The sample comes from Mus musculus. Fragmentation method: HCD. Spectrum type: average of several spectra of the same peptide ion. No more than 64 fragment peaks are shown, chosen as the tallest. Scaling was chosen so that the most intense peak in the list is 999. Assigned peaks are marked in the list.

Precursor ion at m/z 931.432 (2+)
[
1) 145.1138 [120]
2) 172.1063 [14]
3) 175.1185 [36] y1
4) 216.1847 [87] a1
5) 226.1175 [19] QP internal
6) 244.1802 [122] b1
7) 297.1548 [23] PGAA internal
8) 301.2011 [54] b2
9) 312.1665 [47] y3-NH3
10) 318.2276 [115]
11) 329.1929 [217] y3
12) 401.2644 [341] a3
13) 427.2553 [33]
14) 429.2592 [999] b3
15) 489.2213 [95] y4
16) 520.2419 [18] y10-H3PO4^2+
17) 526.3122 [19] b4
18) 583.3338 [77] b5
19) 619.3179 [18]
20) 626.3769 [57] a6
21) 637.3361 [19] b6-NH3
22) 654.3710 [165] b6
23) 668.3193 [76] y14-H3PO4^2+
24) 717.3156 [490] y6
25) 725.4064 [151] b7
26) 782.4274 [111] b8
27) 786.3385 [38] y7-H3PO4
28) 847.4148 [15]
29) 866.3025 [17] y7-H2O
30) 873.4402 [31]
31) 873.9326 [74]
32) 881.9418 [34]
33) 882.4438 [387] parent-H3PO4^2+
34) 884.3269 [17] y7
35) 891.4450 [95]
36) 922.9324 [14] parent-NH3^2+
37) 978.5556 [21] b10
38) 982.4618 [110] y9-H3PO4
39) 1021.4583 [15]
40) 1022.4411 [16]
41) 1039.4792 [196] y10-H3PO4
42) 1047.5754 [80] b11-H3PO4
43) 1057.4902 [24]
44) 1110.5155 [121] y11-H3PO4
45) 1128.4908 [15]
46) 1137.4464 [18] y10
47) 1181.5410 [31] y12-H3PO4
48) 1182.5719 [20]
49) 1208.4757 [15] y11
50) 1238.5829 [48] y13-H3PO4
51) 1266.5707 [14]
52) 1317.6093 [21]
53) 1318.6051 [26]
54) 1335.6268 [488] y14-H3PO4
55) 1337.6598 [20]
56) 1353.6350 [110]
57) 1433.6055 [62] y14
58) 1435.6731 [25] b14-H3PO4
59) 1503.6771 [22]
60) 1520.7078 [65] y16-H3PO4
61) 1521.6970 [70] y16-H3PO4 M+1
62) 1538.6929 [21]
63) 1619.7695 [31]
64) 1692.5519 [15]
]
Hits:
  (itraq4)-VGQPGAAGPVS(ph)PMC(cam)PGR [firm]
Modified residues: an iTRAQ 4-plex tag on the N-terminus, phosphorylation on S11 and carbamidomethylation on C14
Formula: C72[13C]3H125N23[15N]O25PS2
Calculated monoisotopic mass: 1860.8498 Da
Share of listed intensity explained: 85%
Protein match: Alpha-2-HS-glycoprotein (Ahsg, P29699)
Organism: Mus musculus
Order taken from the database: P9-V10, P12-M13, P15-G16